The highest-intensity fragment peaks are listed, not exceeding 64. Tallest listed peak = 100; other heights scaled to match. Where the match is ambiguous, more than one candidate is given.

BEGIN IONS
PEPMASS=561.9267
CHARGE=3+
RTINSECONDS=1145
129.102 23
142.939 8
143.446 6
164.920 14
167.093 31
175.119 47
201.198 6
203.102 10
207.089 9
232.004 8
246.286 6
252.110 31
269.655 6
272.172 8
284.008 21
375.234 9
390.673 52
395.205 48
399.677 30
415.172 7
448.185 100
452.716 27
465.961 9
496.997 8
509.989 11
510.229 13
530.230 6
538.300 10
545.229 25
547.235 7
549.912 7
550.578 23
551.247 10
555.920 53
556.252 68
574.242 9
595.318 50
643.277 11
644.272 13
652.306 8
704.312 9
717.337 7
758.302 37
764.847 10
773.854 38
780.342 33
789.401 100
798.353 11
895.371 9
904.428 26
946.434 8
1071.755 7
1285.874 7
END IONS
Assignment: HNERQDDH[+57.0215]GYISR (0.90)
Formula: C68H102N26O25
Calculated mass: 1682.7509 Da
Mass error: +4.3 ppm
Matched intensity: 67%
Backbone bonds with an ion: 10 of 12
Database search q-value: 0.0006
Protein: Alpha-crystallin A chain (CRYAA, P02489)
Neutral mass: 1682.758 Da
Order not shown by the fragments: R4-Q5, I11-S12
What each peak is:
m/z 448.185: b7(2+)
m/z 789.401: y6
m/z 556.252: parent-NH3(3+)
m/z 555.920: parent-H2O(3+)
m/z 390.673: b6(2+)
m/z 595.318: y5
m/z 395.205: y6(2+)
m/z 175.119: y1
m/z 773.854: y12(2+)
m/z 780.342: b6
m/z 252.110: b2
m/z 452.716: y7(2+)
m/z 904.428: y7
m/z 545.229: b8(2+)
m/z 510.229: y8(2+)
m/z 764.847: y12-H2O(2+)
m/z 538.300: y4
m/z 895.371: b7
m/z 375.234: y3
m/z 652.306: y10(2+)
m/z 415.172: internal H[+57.0215]GY
m/z 269.655: y4(2+)

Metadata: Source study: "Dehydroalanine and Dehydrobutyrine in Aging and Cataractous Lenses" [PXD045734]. The sample under study is from Homo sapiens. The sample: material: lens fiber cells; extract: urea-insoluble fraction; lens region: cortex. For digestion, trypsin was used. These are HCD spectra acquired on Q Exactive.